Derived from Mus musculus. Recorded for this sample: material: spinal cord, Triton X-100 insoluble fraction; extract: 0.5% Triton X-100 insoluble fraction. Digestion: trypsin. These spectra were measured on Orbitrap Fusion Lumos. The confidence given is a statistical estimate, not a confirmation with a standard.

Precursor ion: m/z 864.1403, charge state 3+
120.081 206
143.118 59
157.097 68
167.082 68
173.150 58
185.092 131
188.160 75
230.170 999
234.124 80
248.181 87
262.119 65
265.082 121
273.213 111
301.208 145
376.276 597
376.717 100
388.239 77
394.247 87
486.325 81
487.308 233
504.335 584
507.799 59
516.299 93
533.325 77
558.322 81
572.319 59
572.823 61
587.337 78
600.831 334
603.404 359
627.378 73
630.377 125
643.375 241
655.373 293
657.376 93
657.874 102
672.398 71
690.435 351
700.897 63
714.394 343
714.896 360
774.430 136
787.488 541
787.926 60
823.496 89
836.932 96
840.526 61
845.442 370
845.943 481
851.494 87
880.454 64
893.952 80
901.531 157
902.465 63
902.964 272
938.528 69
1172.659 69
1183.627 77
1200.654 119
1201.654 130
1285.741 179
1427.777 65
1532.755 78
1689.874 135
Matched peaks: 376.276 is y1, 504.335 is y2, 603.404 is y3, 690.435 is y4, 787.488 is y5, 394.247 is y5++, 901.531 is y6, 301.208 is b1, 388.239 is b2, 516.299 is b3, 672.398 is b4, 572.319 is b9++, 1200.654 is b10, 600.831 is b10++, 657.376 is b11++, 1427.777 is b12, 714.394 is b12++, 787.926 is b13++, 1689.874 is b14, 845.442 is b14++, 902.465 is b15++, 486.325 is y2-H2O, 487.308 is y2-NH3, 902.964 is y15-NH3++, 655.373 is b4-NH3, 376.717 is b5-NH3++, 851.494 is b6-NH3, 938.528 is b7-NH3, 1183.627 is b10-NH3, 836.932 is b14-NH3++, 893.952 is b15-NH3++, 273.213 is a1, 1172.659 is a10, 157.097 is int PS-CO, 167.082 is int PS-H2O, 185.092 is int PS, 234.124 is int NF-CO, 262.119 is int NF, 120.081 is immonium F, 230.170 is whole tag, 572.823 is b9++ M+1, 657.874 is b11++ M+1, 714.896 is b12++ M+1, 845.943 is b14++ M+1, 1201.654 is b10 M+1
Likeliest peptide: (tmt)-ASQRPVSSTGINFDNPSVQK(tmt), very strong
Molecular formula: C106[13C]8H186N30[15N]2O36 | Explained intensity: 83% | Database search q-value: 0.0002 | Protein match: Nuclear receptor coactivator 5 (Ncoa5, Q91W39) | Protein positions: 523-542 | Organism: Mus musculus | Precursor neutral mass: 2589.399 Da | Peptide ends: one end was not made by the enzyme